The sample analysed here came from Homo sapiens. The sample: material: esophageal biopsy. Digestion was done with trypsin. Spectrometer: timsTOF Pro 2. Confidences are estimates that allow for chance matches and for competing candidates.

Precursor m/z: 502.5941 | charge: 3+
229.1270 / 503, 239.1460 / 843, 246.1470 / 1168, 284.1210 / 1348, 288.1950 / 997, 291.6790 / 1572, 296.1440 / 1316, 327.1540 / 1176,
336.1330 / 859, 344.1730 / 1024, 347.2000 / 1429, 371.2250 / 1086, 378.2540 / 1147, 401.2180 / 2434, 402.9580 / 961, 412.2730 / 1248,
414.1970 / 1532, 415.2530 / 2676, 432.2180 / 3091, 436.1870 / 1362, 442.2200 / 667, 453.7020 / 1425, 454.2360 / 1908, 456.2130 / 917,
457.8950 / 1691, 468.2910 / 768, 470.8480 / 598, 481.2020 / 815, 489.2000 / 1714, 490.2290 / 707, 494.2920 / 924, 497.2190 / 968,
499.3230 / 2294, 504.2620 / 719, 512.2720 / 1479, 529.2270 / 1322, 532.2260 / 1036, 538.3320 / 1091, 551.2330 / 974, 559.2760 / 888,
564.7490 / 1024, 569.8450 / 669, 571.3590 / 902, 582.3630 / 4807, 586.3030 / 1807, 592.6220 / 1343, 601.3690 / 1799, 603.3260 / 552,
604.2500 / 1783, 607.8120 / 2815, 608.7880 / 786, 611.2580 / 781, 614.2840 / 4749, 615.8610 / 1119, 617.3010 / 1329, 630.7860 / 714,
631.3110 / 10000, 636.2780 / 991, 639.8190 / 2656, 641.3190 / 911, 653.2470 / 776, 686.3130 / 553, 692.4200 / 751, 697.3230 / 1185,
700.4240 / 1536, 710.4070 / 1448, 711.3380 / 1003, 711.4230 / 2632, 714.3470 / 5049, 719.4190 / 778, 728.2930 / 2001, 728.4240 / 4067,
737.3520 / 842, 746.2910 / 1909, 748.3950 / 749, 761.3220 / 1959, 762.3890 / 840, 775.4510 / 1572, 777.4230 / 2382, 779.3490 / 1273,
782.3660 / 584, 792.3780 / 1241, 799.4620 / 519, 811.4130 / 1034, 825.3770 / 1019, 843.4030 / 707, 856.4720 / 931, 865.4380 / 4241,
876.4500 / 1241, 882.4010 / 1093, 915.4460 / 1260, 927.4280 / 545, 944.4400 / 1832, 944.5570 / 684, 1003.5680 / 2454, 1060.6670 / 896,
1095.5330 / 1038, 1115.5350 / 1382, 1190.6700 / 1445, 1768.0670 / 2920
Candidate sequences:
  KVVATTQM(+15.99)QAADAR (fairly high)
Elemental formula: C61H108N20O22S | Theoretical neutral mass: 1504.7668 Da | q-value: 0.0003 | Observed mass: 1504.760 Da | Order not fixed by the main ion series: K1-V2, V3-T5, Q9-A10, A11-R14
Peak assignments: y_2-NH3 at 229.1270 | b_6-H2O²⁺ at 291.6790 | VVAT internal at 371.2250 | y_4 at 432.2180 | y_8²⁺ at 453.7020 | b_5 at 499.3230 | b_6-H2O at 582.3630 | y_6-NH3 at 614.2840 | y_6 at 631.3110 | y_12²⁺ at 639.8190 | b_7-H2O at 710.4070 | y_7-CH4SO at 714.3470 | b_7 at 728.4240 | y_7-NH3 at 761.3220 | y_11-CH4SO at 1115.5350